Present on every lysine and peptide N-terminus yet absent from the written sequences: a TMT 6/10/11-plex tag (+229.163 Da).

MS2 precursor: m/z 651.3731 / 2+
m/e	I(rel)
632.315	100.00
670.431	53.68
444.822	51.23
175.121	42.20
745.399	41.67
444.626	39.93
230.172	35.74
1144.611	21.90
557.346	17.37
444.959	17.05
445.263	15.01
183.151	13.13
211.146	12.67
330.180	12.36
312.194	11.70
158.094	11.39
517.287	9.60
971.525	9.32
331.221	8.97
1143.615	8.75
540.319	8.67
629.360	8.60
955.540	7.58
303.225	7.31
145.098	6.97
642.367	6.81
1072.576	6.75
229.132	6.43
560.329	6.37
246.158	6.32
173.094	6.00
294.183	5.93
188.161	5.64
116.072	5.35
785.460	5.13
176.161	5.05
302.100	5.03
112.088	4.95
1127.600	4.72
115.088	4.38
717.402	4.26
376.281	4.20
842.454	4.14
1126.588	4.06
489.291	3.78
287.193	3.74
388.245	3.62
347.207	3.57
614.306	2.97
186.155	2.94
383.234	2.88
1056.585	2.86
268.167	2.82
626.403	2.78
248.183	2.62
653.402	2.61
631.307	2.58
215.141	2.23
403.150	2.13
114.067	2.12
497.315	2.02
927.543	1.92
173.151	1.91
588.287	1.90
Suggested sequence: TGEDIPITAR
How sure: 99%
Modified residues: only the fixed ones
Monoisotopic mass: 1300.7190 Da
Precursor mass error: +9.7 ppm
Explained intensity: 68%
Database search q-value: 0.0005
Neutral mass: 1300.732 Da
Residues whose order the peaks leave open: none
Peak identities: 112.088: immonium R-17 | 145.098: internal-TA-28 | 158.094: y1-17 | 173.094: internal-TA | 175.121: y1 | 183.151: internal-IP-28 | 211.146: internal-IP | 215.141: internal-IT | 229.132: y2-17 | 230.172: tag ion | 246.158: y2 | 294.183: internal-PIT-18 | 302.100: internal-GED | 303.225: a1 | 312.194: internal-PIT | 330.180: y3-17 | 331.221: b1 | 347.207: y3 | 383.234: internal-PITA | 388.245: b2 | 489.291: a3 | 517.287: b3 | 540.319: y5-17 | 557.346: y5 | 614.306: b4-18 | 632.315: b4 | 642.367: parent-18^2 | 653.402: y6-17 | 670.431: y6 | 717.402: a5 | 745.399: b5 | 785.460: y7 | 842.454: b6 | 927.543: a7 | 955.540: b7 | 971.525: y9 | 1056.585: b8

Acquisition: Digestion of the proteins employed trypsin. Acquired with HCD fragmentation.